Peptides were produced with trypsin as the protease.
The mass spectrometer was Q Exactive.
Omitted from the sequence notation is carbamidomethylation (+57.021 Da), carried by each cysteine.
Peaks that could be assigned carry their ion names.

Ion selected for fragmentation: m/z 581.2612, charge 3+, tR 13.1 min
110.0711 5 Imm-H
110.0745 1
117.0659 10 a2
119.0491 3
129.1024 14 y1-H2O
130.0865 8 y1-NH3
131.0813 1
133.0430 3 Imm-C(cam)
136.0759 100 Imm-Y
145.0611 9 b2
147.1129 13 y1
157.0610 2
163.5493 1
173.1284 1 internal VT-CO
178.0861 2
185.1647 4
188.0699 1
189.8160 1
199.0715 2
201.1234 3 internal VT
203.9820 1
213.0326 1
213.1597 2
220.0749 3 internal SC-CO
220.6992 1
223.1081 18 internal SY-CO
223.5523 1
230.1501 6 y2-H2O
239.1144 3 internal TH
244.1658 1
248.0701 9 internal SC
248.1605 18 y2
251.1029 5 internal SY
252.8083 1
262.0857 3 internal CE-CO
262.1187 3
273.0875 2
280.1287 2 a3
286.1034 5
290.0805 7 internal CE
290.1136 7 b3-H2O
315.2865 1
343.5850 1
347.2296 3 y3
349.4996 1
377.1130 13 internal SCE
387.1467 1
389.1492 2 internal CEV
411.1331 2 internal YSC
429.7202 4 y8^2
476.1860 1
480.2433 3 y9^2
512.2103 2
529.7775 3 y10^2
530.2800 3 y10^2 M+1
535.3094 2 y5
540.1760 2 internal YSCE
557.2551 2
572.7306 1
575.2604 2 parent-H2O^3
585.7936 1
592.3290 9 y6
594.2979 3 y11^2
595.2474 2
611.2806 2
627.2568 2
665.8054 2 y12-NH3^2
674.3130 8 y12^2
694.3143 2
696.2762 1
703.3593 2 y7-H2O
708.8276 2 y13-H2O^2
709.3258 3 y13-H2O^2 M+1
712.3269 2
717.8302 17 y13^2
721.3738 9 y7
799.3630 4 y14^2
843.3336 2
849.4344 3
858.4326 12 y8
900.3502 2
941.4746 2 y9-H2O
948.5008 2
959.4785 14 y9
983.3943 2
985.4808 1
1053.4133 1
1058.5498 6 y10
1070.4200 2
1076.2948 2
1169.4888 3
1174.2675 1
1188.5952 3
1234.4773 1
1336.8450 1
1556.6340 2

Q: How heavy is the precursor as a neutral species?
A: 1740.762 Da, which is the difference m/z − 1.00728 multiplied by 3.

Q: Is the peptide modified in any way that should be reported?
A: No, there is none to report.

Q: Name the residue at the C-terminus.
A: The residue is lysine (K).

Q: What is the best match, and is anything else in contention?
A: GSYSCEVTHEGSTVTK (99%)

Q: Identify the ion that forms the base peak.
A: m/z: 136.0759 | Ion: Imm-Y | Description: the immonium ion of tyrosine